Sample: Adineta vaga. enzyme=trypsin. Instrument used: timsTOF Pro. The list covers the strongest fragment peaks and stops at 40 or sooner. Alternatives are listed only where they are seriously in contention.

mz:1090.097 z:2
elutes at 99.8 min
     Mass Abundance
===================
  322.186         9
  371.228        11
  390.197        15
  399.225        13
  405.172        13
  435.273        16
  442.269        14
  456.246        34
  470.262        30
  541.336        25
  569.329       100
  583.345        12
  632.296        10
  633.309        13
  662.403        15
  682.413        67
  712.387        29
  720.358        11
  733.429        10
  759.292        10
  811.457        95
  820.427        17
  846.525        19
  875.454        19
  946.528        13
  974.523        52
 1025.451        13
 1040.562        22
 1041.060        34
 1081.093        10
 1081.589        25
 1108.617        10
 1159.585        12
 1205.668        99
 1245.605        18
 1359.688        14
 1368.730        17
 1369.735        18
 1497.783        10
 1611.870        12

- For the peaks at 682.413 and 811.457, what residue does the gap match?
  The distance between the peaks is 129.044, which fits the residue mass of glutamate (E), 129.043.

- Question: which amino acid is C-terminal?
  Arginine [R].

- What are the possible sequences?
  VPTTGIIEYPFDLANIIFR
Certainty: 99%

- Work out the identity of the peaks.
  322.19 (y2) | 371.23 (a4) | 399.23 (b4) | 435.27 (y3) | 456.25 (b5) | 470.26 (internal-PTTGI) | 541.34 (a6) | 569.33 (b6) | 583.35 (internal-PTTGII) | 662.40 (y5) | 682.41 (b7) | 733.43 (y6) | 811.46 (b8) | 846.53 (y7) | 946.53 (a9) | 974.52 (b9) | 1040.56 (y18++) | 1041.06 (y18++ 13C) | 1081.09 (precursor-H2O++) | 1081.59 (precursor-NH3++) | 1108.62 (y9) | 1205.67 (y10) | 1368.73 (y11) | 1369.74 (y11 13C) | 1497.78 (y12)

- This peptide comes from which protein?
  Guanine nucleotide-binding protein subunit alpha (EDS130_LOCUS18859, A0A814MGU5, Adineta ricciae), residues 179 to 197; it is shared, with other genes numbering 3.